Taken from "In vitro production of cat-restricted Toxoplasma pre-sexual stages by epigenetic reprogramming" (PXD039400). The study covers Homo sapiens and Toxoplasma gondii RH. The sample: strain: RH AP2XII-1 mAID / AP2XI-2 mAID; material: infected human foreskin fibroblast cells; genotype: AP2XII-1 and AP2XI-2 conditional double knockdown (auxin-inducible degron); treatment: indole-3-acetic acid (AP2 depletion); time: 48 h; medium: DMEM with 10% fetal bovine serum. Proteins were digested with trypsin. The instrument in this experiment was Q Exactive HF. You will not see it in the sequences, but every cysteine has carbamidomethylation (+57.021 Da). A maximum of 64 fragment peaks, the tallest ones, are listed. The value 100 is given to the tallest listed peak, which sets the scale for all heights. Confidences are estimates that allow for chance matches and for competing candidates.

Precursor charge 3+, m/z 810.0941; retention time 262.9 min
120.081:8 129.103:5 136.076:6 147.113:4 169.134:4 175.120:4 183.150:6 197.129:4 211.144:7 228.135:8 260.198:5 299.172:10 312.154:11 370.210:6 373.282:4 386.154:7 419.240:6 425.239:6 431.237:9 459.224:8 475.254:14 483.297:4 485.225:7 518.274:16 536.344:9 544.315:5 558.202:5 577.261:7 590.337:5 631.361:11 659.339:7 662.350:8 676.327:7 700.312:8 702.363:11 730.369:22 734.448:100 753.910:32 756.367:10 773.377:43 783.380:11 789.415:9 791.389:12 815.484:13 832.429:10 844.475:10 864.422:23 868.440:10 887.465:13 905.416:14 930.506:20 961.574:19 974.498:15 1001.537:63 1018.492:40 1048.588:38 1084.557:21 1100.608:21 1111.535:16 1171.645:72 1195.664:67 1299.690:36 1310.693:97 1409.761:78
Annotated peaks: 147.11 is y1 +K, 431.24 is y3 +HF, 518.27 is y4 +S, 631.36 is y5 +I, 815.48 is y7 +AL, 930.51 is y8 +D, 1001.54 is y9 +A, 1100.61 is y10 +V, 1171.65 is y11 +A, 1299.69 is y13 +GA, 228.14 is b2 +VQ, 299.17 is b3 +A, 370.21 is b4 +A, 483.30 is b5 +I, 129.10 is y1-H2O, 864.42 is y17-H2O++, 1111.54 is b11-H2O, 120.08 is imm F
Candidate: VQAAISIQGNM(+15.99)GAAVADALISHFK
Certainty: 99%
Modifications: oxidation on M11; Explained intensity: 29%; Bonds covered: 14 of 23; Taxon: Toxoplasma gondii